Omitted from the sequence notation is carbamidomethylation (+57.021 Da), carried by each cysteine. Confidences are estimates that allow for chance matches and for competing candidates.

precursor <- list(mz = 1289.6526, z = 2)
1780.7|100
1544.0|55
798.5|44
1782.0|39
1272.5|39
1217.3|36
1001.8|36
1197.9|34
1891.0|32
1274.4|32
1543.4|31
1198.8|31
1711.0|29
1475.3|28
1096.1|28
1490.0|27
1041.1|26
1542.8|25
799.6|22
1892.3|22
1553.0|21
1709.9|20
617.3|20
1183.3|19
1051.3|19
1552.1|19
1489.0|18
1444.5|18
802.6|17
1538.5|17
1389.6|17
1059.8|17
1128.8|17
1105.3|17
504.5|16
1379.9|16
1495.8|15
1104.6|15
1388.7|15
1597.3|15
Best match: unassigned
Observed mass: 2577.291 Da

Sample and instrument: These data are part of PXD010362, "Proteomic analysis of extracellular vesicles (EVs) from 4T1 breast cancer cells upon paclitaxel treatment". The sample was prepared from Mus musculus. Sample details: strain: 4T1; material: extracellular vesicles; treatment: vehicle (cremophor); time: 72 h; medium: EV-depleted medium with 5% FBS. Data were collected on LTQ Orbitrap Elite. Fragments were measured at unit resolution, so match them within 0.5 m/z.